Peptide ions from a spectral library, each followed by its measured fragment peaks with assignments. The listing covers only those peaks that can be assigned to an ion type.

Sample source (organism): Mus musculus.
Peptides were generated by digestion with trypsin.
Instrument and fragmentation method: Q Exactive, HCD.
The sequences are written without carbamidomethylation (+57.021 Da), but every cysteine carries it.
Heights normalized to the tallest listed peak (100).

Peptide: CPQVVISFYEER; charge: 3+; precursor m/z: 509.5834
120.081 100 imm(F)
136.076 22 imm(Y)
158.092 3 y1-NH3+
175.119 12 y1+
183.114 2 IS-H2O internal
200.138 2 QV-CO internal
201.124 10 IS internal
207.113 15 SF-CO internal
226.119 4 PQ internal
228.135 10 QV internal
235.107 2 SF internal
258.091 2 b2+
304.163 12 y2+
325.188 7 PQV internal
386.149 14 b3+
424.255 2 PQVV internal
433.204 17 y3+
457.222 3 a4+
485.218 24 b4+
584.285 19 b5+
596.267 36 y4+
743.333 12 y5+
830.367 20 y6+
Certainty: near certain, 99%

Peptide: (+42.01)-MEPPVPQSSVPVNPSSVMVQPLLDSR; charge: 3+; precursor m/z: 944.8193
226.119 21 PQ internal
262.152 47 y2+
294.182 85 PPV internal
303.102 20 b2+
311.171 43 PVN internal
313.151 22 PQS internal
377.178 10 y3+
400.151 9 b3+
499.252 12 PQSSV internal
700.402 100 y6+
811.430 25 y7-NH3+
828.461 69 y7+
869.953 11 y16++
927.523 76 y8+
1058.562 71 y9+
1119.083 23 y21++
1157.646 19 y10+
1244.679 29 y11+
1265.672 10 y24++
1331.706 9 y12+
1428.749 69 y13+
1738.897 53 y16+
2219.161 8 y21-H2O+
Certainty: near certain, 99%